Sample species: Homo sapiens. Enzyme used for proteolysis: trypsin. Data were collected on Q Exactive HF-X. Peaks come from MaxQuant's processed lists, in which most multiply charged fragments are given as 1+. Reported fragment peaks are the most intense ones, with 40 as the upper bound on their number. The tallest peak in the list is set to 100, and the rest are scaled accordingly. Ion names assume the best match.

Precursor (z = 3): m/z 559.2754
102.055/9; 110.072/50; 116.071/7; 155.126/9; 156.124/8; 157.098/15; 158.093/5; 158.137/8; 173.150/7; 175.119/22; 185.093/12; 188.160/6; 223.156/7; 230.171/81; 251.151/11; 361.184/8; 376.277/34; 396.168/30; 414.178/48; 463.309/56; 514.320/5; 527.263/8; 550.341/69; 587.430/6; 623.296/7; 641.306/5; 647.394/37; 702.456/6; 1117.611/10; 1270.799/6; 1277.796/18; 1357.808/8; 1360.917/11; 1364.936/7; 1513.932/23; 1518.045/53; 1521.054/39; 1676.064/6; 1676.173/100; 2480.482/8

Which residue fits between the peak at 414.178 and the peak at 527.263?
gap=113.085; residue=leucine or isoleucine (L/I); residue mass=113.084

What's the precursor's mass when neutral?
From (m/z − 1.00728) × 3 we get 1674.804 Da.

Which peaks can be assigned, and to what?
376.277 [y1]; 463.309 [y2]; 550.341 [y3]; 647.394 [y4]; 414.178 [b3]; 527.263 [b4]; 641.306 [b5]; 223.156 [y2-H2O^2]; 396.168 [b3-H2O]; 623.296 [b5-H2O]; 102.055 [a1]; 157.098 [int. PS-CO]; 185.093 [int. PS]; 251.151 [int. HL]; 110.072 [imm H]; 230.171 [whole tag]

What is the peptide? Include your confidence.
EFHLNESGDPSSK[TMT6plex]
Confidence: very strong, 99%